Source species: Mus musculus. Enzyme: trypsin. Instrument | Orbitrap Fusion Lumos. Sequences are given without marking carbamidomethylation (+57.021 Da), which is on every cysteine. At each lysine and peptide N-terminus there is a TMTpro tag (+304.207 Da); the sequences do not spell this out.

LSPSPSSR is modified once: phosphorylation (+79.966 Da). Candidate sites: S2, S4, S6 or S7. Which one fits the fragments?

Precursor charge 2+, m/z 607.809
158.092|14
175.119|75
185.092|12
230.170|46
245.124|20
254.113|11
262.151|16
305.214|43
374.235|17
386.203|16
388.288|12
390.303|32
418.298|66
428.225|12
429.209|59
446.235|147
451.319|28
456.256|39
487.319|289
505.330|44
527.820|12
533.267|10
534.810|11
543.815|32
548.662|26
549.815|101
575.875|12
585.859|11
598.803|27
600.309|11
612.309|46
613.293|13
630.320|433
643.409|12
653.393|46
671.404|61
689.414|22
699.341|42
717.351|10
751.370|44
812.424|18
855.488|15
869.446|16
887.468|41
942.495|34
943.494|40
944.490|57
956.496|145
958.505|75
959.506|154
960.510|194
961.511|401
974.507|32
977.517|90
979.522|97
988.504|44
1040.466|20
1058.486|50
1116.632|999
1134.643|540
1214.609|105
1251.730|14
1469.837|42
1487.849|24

The modified site is S2, giving LS[Phospho]PSPSSR. Compatible with y5 at 533.267 and y6 at 630.320: S2. Not compatible: S4. What is seen for y4 at 446.235, y5 at 533.267 and y6 at 630.320 fits S2 and does not fit S6. When tested against y2 at 262.151, y4 at 446.235 and y6 at 630.320, the placement at S2 holds and the placement at S7 does not.

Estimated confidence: 99%
Ion assignments:
ion	m/z
y1-NH3	158.092
y1	175.119
y2-NH3	245.124
y2	262.151
intact tag	305.214
a1	390.303
b1	418.298
y4-H2O	428.225
y4-NH3	429.209
y4	446.235
b2-H3PO4	487.319
y5	533.267
p-H2O++	598.803
y6-H2O	612.309
y6-NH3	613.293
y6	630.320
b4-H3PO4	671.404
y7-H3PO4	699.341
b4-H2O	751.370
b6-H3PO4	855.488
p	1214.609